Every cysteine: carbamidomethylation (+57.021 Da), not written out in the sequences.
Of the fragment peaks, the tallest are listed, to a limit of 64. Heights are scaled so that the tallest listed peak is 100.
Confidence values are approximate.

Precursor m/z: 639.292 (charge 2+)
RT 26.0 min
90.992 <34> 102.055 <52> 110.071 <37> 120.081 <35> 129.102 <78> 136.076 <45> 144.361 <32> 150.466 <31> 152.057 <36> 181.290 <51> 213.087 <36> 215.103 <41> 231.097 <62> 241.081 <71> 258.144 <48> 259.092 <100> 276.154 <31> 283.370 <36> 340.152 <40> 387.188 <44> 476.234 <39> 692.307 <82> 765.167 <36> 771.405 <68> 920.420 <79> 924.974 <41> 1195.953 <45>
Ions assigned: 276.154 -> y2 +EK; 476.234 -> y4 +AE; 692.307 -> y6 +SE; 920.420 -> y8 +DI; 259.092 -> b2 +EE; 129.102 -> y1-H2O; 258.144 -> y2-H2O; 387.188 -> y3-H2O; 241.081 -> b2-H2O; 340.152 -> b3-H2O; 102.055 -> a1; 231.097 -> a2; 215.103 -> internal-VD
ID: EEVDISEAEEK (prob. 0.99)
PTMs: none
Calculated mass: 1276.5671 Da
Matched intensity: 58%
Bonds covered: 5 of 10
Protein: Syndecan-2 (Sdc2, P43407)
Residues: 111-121
Species: Mus musculus
Measured neutral mass: 1276.569 Da
Order not fixed by the main ion series: D4-I5, S6-E7, A8-E9, E10-K11

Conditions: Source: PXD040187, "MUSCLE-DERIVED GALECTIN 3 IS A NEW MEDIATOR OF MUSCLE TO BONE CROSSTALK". The specimen is from Mus musculus. Protease used: trypsin. Source instrument: Q Exactive.